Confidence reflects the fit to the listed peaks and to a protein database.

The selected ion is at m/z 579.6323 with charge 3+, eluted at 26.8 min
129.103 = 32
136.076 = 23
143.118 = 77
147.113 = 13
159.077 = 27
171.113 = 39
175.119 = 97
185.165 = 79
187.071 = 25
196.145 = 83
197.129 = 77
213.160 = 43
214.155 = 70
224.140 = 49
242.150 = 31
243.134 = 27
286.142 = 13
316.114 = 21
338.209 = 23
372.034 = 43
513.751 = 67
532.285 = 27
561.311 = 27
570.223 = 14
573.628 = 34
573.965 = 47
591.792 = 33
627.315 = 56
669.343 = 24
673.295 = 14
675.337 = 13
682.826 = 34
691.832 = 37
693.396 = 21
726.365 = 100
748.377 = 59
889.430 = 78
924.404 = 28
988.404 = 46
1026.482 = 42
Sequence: QLLEAGVHYGHQTQR (high)
Modified residues: none | Formula: C75H117N25O23 | Share of listed intensity explained: 58% | Bonds covered: 10 of 14 | Protein: Small ribosomal subunit protein uS2 (rpsB, A1B8E9) | Species: Paracoccus denitrificans | Residues whose order the peaks leave open: Q1-L2, G6-V7, Q12-Q14
Peak annotations: 136.076 (Y immonium), 175.119 (y1+), 214.155 (a2+), 224.140 (b2-H2O+), 242.150 (b2+), 243.134 (internal-LE), 338.209 (b3-NH3+), 513.751 (y8++), 532.285 (y4+), 573.628 (precursor-H2O+++), 573.965 (precursor-H2O+++ isotope), 591.792 (y10++), 627.315 (y11++), 669.343 (y5+), 682.826 (y12-H2O++), 691.832 (y12++), 693.396 (b7-H2O+), 726.365 (y6+), 748.377 (y13++), 889.430 (y7+), 1026.482 (y8+)

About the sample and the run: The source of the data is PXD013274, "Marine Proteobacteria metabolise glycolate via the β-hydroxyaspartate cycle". The sample was obtained from Paracoccus denitrificans PD1222. Conditions of this sample: strain: PD1222; material: cells; time: mid-exponential phase; extract: SDS lysate, tryptic peptides (SP3). The digesting enzyme was trypsin. Mass spectrometer: Q Exactive.